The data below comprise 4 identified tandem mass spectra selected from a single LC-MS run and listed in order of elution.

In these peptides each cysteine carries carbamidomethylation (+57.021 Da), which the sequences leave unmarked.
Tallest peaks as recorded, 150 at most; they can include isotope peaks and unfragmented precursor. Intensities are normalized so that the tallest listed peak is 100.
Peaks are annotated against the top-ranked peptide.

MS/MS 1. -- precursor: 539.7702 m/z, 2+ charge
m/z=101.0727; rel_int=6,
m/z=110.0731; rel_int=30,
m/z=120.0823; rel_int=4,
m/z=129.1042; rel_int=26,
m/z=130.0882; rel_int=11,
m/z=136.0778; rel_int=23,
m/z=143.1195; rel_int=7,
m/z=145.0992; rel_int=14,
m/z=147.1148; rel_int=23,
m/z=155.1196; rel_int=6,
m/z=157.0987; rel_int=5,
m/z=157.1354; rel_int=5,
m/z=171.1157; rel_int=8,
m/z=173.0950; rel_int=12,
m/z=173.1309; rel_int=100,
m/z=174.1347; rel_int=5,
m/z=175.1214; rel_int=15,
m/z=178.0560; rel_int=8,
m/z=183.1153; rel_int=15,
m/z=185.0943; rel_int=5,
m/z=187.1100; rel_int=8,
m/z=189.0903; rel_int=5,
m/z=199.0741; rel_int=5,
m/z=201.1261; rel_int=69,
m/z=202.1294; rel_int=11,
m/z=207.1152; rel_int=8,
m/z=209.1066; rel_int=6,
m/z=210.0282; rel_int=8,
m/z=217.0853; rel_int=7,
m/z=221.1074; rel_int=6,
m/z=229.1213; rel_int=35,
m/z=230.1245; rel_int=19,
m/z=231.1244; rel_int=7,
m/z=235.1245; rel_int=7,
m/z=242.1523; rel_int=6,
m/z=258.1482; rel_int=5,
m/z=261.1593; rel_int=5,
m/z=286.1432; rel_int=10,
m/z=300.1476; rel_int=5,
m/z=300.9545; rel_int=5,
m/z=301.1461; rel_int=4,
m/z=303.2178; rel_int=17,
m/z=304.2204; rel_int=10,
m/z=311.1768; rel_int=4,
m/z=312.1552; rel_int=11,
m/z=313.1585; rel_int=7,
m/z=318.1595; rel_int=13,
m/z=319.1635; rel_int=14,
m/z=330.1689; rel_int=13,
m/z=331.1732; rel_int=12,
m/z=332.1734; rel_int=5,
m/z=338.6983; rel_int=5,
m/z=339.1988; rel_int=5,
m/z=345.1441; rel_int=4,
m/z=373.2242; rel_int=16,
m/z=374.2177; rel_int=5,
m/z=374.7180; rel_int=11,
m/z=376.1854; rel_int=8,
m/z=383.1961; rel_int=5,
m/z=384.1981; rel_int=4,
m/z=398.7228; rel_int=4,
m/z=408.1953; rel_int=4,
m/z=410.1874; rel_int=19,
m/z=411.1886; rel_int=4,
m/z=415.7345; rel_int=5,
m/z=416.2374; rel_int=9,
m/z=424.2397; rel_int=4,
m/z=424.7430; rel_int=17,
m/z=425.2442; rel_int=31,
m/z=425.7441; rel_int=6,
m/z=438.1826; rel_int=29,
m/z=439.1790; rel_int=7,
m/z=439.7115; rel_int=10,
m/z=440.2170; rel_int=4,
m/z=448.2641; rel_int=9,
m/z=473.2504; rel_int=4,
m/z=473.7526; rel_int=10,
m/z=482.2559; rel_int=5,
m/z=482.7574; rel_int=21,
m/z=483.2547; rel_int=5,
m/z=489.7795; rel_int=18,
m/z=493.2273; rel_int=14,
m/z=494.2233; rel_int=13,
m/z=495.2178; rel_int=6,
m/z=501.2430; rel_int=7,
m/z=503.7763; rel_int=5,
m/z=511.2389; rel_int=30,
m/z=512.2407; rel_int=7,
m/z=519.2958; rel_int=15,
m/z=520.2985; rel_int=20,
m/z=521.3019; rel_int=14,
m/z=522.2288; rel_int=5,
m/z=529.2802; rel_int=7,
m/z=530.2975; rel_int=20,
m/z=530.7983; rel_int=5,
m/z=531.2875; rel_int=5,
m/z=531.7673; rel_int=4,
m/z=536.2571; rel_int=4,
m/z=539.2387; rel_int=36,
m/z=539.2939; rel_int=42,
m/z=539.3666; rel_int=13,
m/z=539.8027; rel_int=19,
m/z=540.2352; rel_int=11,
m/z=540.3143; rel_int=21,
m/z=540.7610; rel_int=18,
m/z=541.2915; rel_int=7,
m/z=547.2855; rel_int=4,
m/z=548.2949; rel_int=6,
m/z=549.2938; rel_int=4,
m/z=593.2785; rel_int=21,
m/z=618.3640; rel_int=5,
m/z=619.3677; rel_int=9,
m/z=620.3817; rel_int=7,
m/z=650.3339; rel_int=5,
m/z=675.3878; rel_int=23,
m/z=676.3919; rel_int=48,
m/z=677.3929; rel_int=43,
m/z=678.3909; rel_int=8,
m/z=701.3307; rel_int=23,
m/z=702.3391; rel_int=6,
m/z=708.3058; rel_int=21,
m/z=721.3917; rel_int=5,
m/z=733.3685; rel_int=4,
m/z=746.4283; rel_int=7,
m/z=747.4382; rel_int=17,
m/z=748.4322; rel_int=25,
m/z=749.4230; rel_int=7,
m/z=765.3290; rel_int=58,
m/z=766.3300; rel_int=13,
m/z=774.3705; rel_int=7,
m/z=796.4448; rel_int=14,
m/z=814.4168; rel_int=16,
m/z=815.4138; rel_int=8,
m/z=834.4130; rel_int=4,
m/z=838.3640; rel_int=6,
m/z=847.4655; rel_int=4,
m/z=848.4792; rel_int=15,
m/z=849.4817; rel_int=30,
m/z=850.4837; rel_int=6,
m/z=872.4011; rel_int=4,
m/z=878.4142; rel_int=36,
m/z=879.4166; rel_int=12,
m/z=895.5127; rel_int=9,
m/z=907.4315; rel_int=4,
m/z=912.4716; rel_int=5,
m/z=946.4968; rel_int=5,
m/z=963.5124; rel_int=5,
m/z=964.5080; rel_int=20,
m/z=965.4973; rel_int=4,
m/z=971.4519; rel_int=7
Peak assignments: 173.1309 a2; 201.1261 b2; 765.3290 y9; 878.4142 y10; 129.1042 y1-H2O; 701.3307 y9-CH4SO; 147.1148 y1; 708.3058 y8; 593.2785 y7; 814.4168 y10-CH4SO; 183.1153 b2-H2O; 766.3300 y9 M+1; 879.4166 y10 M+1; 130.0882 y1-NH3; 202.1294 b2 M+1; 439.7115 y10++; 286.1432 internal IGD; 187.1100 y2-NH3; 815.4138 y10-CH4SO M+1; 529.2802 y7-CH4SO; 702.3391 y9-CH4SO M+1; 261.1593 y3; 174.1347 a2 M+1; 440.2170 y10++ M+1; 536.2571 y6; 408.1953 y4
Putative IDs:
1) SIIGDGGAM[+15.9949]GGK [0.99]
Formula: C43H75N13O17S
Mass error: +12.4 ppm
Explained intensity: 28%
Bonds covered: 8 of 11
Protein: Proline--tRNA ligase (proS, A0AAW8RAA0)
Residues: 194-205

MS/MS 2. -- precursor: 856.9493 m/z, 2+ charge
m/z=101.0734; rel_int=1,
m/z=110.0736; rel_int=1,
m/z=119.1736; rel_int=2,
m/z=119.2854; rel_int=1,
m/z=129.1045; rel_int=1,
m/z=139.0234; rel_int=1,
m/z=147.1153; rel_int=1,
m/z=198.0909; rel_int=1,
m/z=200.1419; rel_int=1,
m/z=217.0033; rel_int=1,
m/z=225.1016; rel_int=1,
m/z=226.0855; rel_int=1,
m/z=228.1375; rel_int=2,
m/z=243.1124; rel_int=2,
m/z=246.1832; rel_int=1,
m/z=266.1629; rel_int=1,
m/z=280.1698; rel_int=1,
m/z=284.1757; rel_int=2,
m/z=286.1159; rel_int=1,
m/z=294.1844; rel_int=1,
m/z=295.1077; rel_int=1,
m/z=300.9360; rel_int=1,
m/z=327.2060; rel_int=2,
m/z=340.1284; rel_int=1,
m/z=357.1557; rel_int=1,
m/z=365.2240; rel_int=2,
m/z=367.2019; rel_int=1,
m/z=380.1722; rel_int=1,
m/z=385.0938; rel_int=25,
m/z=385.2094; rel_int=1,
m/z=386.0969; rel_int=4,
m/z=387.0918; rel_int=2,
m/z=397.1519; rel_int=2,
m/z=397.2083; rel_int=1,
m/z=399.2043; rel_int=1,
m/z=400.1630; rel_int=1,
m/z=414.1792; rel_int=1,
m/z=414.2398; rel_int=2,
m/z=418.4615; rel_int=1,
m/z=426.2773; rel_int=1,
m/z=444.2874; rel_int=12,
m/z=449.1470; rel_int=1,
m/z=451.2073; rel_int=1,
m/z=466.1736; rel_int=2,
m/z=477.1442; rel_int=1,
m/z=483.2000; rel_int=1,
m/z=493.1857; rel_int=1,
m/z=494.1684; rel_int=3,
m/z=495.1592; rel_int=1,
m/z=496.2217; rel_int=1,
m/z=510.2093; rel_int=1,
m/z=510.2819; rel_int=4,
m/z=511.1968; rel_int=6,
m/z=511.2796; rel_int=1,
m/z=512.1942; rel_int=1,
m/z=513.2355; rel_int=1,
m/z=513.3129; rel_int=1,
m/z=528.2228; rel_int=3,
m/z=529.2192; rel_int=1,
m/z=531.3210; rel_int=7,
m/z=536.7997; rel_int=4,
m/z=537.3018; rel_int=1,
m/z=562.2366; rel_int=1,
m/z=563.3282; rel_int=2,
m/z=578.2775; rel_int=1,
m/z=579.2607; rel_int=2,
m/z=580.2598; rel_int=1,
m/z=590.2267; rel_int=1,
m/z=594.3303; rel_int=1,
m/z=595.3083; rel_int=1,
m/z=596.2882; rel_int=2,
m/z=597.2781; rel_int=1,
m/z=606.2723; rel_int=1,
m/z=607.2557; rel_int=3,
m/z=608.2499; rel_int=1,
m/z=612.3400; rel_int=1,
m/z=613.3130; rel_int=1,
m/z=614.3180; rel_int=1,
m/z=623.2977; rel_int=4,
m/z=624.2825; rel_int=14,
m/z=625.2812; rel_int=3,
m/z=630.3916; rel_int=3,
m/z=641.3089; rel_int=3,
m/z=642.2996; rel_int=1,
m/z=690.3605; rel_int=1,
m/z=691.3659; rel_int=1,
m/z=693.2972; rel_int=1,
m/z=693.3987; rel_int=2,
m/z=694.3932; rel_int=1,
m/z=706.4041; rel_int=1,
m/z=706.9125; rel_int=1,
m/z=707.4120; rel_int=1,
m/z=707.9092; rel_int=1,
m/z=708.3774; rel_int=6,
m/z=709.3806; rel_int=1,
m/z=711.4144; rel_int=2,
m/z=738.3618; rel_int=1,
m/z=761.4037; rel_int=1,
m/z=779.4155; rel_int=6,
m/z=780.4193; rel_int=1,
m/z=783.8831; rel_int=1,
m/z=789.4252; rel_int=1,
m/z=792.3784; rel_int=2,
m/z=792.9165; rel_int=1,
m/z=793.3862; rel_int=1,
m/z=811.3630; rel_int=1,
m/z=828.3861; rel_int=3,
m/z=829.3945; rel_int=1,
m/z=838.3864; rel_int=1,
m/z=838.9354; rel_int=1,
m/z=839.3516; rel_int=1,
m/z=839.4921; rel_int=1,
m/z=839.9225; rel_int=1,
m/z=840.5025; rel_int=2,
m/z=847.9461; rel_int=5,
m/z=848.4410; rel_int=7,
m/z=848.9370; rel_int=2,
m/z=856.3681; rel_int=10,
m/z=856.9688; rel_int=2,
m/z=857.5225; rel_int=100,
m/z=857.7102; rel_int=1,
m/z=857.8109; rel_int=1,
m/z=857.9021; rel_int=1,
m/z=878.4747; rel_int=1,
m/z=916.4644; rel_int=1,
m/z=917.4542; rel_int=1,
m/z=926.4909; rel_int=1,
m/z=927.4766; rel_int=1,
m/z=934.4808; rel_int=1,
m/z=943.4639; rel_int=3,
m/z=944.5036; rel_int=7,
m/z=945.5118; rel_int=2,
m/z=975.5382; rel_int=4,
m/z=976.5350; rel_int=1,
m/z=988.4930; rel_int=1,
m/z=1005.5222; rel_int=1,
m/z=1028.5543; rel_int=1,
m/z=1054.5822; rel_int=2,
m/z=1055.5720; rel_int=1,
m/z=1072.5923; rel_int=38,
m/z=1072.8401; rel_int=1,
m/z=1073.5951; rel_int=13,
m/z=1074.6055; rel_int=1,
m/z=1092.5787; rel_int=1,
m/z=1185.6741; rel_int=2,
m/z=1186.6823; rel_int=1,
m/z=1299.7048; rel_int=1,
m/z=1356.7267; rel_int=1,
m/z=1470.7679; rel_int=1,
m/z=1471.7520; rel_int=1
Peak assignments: 1072.5923 y10; 624.2825 b6-NH3; 1073.5951 y10 M+1; 848.4410 parent-NH3++; 511.1968 b5-NH3; 708.3774 y6; 779.4155 y7; 847.9461 parent-H2O++; 536.7997 y10++; 975.5382 y9; 623.2977 b6-H2O; 625.2812 b6-NH3 M+1; 528.2228 b5; 641.3089 b6; 1054.5822 y10-H2O; 848.9370 parent-NH3++ M+1; 397.1519 b4-NH3; 1185.6741 y11; 228.1375 internal NI; 243.1124 b2; 365.2240 internal PPVA; 284.1757 y2; 563.3282 internal PPVAPT; 613.3130 a6; 709.3806 y6 M+1; 340.1284 b3-NH3; 780.4193 y7 M+1; 537.3018 y10++ M+1; 286.1159 internal NNG; 200.1419 internal NI-CO; 294.1844 internal PPV; 976.5350 y9 M+1; 1186.6823 y11 M+1; 1074.6055 y10 M+2; 510.2093 b5-H2O; 1005.5222 b10; 226.0855 b2-NH3; 690.3605 y6-H2O; 934.4808 b9; 878.4747 y8; 761.4037 y7-H2O; 357.1557 b3; 110.0736 immonium H; 147.1153 y1; 399.2043 internal NGNI; 101.0734 a1; 400.1630 internal NNGN; 1055.5720 y10-NH3; 367.2019 internal APTP; 129.1045 y1-H2O; 225.1016 b2-H2O; 917.4542 b9-NH3; 738.3618 b7; 266.1629 y2-H2O; 414.1792 b4; 614.3180 a6 M+1; 988.4930 b10-NH3; 691.3659 y6-H2O M+1; 792.9165 y15++
Putative IDs:
1) QNNGNIPPVAPTPEHK [0.99]
Formula: C74H117N23O24
Mass error: +11.6 ppm
Explained intensity: 38%
Bonds covered: 12 of 15
Protein: Stress response regulator gls24 homolog (CKN69_00100, A0A7Z8G6Y4)
Residues: 9-24

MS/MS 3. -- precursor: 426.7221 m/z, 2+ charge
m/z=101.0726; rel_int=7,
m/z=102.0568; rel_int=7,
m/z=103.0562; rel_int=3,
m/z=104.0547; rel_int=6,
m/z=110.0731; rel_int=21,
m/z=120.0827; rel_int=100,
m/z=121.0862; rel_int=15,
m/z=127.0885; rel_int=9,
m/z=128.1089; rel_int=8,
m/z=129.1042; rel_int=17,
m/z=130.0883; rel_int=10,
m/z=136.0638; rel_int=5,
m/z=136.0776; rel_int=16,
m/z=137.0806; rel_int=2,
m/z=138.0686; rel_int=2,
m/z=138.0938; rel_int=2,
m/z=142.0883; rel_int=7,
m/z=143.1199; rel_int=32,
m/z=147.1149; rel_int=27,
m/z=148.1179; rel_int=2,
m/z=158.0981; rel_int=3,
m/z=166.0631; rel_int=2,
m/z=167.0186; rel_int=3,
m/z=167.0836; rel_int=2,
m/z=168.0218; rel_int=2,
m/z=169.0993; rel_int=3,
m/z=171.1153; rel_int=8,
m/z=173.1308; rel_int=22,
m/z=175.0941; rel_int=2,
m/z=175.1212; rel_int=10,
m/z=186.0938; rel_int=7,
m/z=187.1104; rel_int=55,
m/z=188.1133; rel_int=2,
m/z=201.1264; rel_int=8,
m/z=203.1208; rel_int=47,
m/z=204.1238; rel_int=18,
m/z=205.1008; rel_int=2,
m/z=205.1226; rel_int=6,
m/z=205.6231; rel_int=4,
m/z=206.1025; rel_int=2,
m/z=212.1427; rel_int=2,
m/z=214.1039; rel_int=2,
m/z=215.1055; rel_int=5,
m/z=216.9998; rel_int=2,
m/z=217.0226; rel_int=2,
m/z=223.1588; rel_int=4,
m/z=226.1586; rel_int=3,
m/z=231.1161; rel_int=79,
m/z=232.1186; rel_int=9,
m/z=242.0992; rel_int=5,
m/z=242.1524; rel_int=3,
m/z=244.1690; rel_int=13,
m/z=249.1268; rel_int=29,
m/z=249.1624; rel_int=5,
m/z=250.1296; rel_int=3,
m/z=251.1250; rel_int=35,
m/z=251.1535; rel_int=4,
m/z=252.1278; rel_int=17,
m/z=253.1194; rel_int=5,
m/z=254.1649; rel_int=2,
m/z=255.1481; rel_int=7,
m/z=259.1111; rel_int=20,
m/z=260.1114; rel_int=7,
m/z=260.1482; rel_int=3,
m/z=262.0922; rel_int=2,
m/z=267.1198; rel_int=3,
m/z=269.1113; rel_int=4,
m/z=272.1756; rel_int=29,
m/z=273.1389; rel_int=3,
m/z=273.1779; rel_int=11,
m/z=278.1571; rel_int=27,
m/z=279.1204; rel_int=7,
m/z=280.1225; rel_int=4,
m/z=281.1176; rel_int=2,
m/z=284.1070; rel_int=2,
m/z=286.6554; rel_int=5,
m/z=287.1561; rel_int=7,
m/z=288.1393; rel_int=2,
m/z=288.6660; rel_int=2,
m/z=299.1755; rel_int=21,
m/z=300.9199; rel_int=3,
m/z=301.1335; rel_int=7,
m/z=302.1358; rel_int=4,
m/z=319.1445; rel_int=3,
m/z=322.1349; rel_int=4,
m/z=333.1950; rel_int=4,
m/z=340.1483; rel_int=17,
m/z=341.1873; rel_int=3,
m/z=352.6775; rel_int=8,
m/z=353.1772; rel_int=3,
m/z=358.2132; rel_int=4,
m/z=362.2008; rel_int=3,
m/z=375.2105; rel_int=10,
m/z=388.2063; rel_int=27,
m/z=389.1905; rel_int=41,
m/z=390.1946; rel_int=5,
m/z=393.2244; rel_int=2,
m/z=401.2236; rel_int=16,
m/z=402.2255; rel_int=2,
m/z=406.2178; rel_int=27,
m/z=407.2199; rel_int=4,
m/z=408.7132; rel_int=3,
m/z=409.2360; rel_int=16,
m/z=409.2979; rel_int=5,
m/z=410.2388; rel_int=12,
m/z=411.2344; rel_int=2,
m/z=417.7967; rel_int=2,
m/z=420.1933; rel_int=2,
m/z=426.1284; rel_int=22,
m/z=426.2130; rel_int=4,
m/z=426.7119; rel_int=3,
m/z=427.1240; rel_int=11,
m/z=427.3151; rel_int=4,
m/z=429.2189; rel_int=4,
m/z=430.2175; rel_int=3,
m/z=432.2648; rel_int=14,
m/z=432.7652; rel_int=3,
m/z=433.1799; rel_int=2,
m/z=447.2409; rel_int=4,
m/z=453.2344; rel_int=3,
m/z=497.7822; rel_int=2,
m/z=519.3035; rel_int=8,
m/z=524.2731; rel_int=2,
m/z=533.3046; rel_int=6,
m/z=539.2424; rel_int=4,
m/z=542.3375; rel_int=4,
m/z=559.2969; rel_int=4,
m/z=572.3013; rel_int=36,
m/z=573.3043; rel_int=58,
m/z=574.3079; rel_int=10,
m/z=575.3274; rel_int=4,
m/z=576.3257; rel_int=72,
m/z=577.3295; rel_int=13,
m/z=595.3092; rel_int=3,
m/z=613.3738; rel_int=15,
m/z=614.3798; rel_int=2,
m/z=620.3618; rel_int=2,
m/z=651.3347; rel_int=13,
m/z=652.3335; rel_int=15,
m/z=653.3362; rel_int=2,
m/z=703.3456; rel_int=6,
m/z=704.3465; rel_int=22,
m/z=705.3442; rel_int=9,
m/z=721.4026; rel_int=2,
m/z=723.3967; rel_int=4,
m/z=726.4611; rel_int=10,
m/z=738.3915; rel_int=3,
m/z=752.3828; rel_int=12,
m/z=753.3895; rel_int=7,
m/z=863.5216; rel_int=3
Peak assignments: 120.0827 immonium F; 576.3257 y5; 389.1905 y3-NH3; 249.1268 a2; 147.1149 y1; 388.2063 y3-H2O; 278.1571 y2; 406.2178 y3; 299.1755 internal GIQ; 259.1111 b2-H2O; 129.1042 y1-H2O; 121.0862 immonium F M+1; 577.3295 y5 M+1; 130.0883 y1-NH3; 519.3035 y4; 101.0726 immonium Q; 102.0568 a1; 260.1114 b2-H2O M+1; 104.0547 immonium M; 390.1946 y3-NH3 M+1; 559.2969 y5-NH3; 723.3967 y6; 429.2189 b4-H2O; 407.2199 y3 M+1; 430.2175 internal GIQM; 250.1296 a2 M+1; 362.2008 y6++; 260.1482 y2-H2O; 288.6660 y5++; 148.1179 y1 M+1
Putative IDs:
1) EFGIQMK [0.99]
Formula: C38H61N9O11S
Mass error: +10.0 ppm
Explained intensity: 33%
Bonds covered: 6 of 6
Further peaks fit a co-eluting peptide: DVAMHIAAINPK [z=3] - 215.1055 b2; 244.1690 y2; 358.2132 y3; 542.3375 y5; 613.3738 y6; 726.4611 y7; 863.5216 y8

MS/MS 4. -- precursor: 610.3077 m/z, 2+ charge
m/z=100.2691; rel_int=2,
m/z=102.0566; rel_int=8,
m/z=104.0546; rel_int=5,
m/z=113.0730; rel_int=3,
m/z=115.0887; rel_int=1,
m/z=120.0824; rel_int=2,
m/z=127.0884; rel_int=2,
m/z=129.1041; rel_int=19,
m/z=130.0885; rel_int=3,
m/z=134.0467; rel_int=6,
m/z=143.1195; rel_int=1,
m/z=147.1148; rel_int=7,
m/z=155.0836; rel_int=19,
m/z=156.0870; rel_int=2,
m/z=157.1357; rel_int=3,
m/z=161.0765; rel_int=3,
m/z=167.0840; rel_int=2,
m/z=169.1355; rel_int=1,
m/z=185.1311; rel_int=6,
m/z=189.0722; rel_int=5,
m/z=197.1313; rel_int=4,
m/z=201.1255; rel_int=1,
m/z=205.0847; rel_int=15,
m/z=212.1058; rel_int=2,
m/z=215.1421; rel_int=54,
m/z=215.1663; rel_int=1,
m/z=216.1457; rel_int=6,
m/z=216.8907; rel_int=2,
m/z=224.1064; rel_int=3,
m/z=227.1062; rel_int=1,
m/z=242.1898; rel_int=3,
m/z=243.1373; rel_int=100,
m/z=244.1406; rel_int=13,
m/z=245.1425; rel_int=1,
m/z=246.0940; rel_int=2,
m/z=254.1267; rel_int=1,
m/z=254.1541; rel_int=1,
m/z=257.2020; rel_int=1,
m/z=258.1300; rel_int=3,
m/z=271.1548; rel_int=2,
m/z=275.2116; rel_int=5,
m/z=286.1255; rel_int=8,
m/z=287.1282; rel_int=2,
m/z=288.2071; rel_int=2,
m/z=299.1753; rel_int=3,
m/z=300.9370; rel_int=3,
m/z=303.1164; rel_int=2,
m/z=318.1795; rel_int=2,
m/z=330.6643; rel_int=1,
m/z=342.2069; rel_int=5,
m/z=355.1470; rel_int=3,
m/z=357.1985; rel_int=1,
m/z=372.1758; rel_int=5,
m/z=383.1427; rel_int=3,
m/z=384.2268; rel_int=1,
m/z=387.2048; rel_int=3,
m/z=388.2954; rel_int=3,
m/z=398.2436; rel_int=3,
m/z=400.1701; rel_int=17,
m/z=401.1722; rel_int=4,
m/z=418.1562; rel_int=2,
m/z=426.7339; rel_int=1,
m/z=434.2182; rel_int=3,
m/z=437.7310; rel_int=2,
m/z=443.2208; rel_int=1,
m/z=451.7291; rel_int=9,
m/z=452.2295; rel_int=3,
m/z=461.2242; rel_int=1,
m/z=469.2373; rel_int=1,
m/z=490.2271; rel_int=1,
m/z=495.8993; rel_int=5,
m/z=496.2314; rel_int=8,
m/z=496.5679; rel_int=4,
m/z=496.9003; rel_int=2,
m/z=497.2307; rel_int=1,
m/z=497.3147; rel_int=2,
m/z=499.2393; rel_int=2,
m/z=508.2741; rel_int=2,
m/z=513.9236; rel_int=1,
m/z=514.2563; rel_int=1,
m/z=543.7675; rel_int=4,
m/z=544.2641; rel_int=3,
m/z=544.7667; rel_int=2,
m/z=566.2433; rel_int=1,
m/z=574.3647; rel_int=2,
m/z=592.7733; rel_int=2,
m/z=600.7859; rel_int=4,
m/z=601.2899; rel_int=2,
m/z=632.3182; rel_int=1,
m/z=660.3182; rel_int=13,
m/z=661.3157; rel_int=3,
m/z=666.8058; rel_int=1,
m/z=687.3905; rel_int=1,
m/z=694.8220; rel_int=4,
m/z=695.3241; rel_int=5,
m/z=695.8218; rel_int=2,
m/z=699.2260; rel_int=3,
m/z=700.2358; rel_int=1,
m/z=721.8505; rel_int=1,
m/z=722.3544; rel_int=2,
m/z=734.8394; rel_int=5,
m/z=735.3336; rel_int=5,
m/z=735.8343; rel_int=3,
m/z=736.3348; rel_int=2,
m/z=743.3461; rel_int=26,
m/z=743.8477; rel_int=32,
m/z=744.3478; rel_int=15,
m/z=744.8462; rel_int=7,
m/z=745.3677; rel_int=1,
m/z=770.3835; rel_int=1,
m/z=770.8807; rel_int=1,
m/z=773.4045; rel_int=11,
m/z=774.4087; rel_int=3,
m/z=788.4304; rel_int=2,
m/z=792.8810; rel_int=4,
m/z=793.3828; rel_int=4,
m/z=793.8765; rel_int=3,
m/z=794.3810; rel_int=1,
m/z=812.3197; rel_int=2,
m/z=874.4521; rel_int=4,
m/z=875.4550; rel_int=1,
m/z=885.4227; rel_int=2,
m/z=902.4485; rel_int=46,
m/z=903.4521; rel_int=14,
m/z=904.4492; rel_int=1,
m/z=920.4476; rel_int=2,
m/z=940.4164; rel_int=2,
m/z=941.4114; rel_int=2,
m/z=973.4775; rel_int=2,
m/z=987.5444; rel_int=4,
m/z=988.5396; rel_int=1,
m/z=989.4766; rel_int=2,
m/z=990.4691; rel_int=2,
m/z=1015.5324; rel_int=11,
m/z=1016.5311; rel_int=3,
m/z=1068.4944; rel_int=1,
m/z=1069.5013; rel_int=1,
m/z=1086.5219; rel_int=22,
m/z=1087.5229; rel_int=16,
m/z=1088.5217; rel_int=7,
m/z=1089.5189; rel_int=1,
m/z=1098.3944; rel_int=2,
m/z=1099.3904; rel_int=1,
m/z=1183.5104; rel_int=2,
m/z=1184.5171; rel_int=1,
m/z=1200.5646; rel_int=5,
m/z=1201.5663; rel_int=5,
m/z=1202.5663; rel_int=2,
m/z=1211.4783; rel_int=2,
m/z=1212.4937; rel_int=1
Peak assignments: 902.4485 b7; 205.0847 y2; 903.4521 b7 M+1; 660.3182 b5; 1015.5324 b8; 773.4045 b6; 451.7291 b7++; 102.0566 immonium E; 134.0467 y1; 874.4521 a7; 987.5444 a8; 661.3157 b5 M+1; 452.2295 b7++ M+1; 387.2048 b6++; 1016.5311 b8 M+1; 774.4087 b6 M+1; 434.2182 b3; 271.1548 b2; 508.2741 b8++; 885.4227 b7-NH3; 988.5396 a8 M+1; 904.4492 b7 M+2; 330.6643 b5++; 875.4550 a7 M+1; 254.1267 b2-NH3
Putative IDs:
1) NRYPEIELAD [0.99]
Formula: C53H82N14O19
Mass error: +10.5 ppm
Explained intensity: 21%
Bonds covered: 7 of 9
Protein: Lipid II isoglutaminyl synthase (glutamine-hydrolyzing) subunit GatD (gatD, A0AAW8R8M7)
Residues: 214-223

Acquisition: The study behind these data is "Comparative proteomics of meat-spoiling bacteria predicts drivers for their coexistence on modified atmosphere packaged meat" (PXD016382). Experimental condition: material: bacterial cells; medium: meat simulation medium; time: exponential growth phase. Digestion: trypsin. Instrument: Q Exactive HF-X (fragmentation by HCD).